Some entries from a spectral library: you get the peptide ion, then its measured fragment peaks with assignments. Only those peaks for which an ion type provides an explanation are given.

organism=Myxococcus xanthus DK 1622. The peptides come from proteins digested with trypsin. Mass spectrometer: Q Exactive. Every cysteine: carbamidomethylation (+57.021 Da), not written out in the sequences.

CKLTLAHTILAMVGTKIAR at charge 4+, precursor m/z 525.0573
157.134 7.9 [LA-CO internal]
175.119 42.2 [y1]
185.129 8.7 [LA internal]
187.145 35.9 [LT-CO internal]
209.104 8.0 [AH internal]
215.139 33.1 [LT internal]
239.114 7.3 [HT internal]
246.156 21.6 [y2]
271.122 15.2 [b2-H2O]
272.106 19.0 [b2-NH3]
289.134 18.4 [b2]
323.206 18.9 [y6 2+]
359.241 42.1 [y3]
372.740 20.9 [y7 2+]
399.261 8.2 [LTLA internal]
438.260 8.4 [y8 2+]
463.250 16.8 [b8 2+]
473.779 14.9 [y9 2+]
487.337 26.4 [y4]
520.554 22.3 [parent-H2O 4+]
520.804 20.1 [parent-NH3 4+]
530.321 23.4 [y10 2+]
576.337 14.6 [b10 2+]
588.382 21.4 [y5]
602.848 7.7 [b11-H2O 2+]
603.698 7.7 [y17 3+]
611.853 30.2 [b11 2+]
645.404 100.0 [y6]
687.385 26.3 [b6]
744.476 39.3 [y7]
875.512 24.5 [y8]
946.547 27.3 [y9]
1059.630 7.4 [y10]
Est. probability: 0.99

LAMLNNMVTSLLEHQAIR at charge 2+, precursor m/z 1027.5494
157.134 4.5 [a2]
175.119 19.6 [y1]
185.128 33.5 [b2]
229.093 9.6 [NN internal]
288.202 9.2 [y2]
316.169 39.3 [b3]
342.178 5.2 [LNN internal]
359.173 5.0 [MLN internal]
359.241 14.4 [y3]
360.132 9.0 [NNM internal]
473.216 7.6 [MLNN internal]
487.298 14.2 [y4]
624.359 40.3 [y5]
640.316 21.6 [b6-NH3]
657.342 7.7 [b6]
753.403 30.9 [y6]
771.361 10.5 [b7-NH3]
788.379 8.2 [b7]
866.486 34.7 [y7]
935.486 12.5 [y16 2+]
979.563 21.1 [y8]
1019.034 11.3 [parent-NH3 2+]
1066.598 40.2 [y9]
1167.647 100.0 [y10]
1266.717 69.9 [y11]
1397.771 36.3 [y12]
1511.813 28.3 [y13]
1608.815 5.0 [y14-NH3]
1625.843 41.0 [y14]
Est. probability: 0.99

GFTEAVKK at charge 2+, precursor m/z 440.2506
72.082 9.1 [imm(V)]
74.061 10.9 [imm(T)]
84.045 5.0 [imm(E-H2O)]
84.081 16.7 [imm(K-NH3)]
120.081 47.7 [imm(F)]
129.102 40.6 [y1-H2O]
130.086 10.6 [y1-NH3]
147.113 17.2 [y1]
177.102 100.0 [a2]
203.102 5.9 [TE-CO internal]
205.097 25.2 [b2]
228.170 5.8 [VK internal]
231.096 6.7 [TE internal]
257.196 3.3 [y2-H2O]
275.208 18.0 [y2]
288.134 4.5 [b3-H2O]
302.134 13.5 [TEA internal]
306.145 4.2 [b3]
329.200 5.8 [y6-H2O 2+]
338.205 9.3 [y6 2+]
374.277 4.5 [y3]
401.203 5.0 [TEAV internal]
411.740 4.0 [y7 2+]
431.245 8.6 [parent-H2O 2+]
445.313 14.4 [y4]
488.213 3.1 [b5-H2O]
574.356 10.9 [y5]
675.403 30.6 [y6]
Est. probability: 0.99

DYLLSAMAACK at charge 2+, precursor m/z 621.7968
86.097 100.0 [imm(L/I)]
129.102 45.1 [y1-H2O]
136.076 22.4 [imm(Y)]
147.113 13.0 [y1]
201.124 6.6 [LS internal]
251.103 92.7 [a2]
279.098 84.6 [b2]
307.143 28.7 [y2]
378.180 14.5 [y3]
392.182 28.4 [b3]
449.217 16.3 [y4]
580.256 13.4 [y5]
651.293 13.2 [y6]
738.327 49.5 [y7]
851.412 27.2 [y8]
964.494 10.4 [y9]
Est. probability: 0.99

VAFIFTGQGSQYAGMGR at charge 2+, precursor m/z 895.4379
136.076 84.9 [imm(Y)]
171.113 46.7 [b2]
175.119 100.0 [y1]
232.140 42.6 [y2]
318.182 66.8 [b3]
926.412 39.2 [y9]
1111.503 76.9 [y11]
1212.550 67.1 [y12]
1359.615 84.5 [y13]
Est. probability: 0.99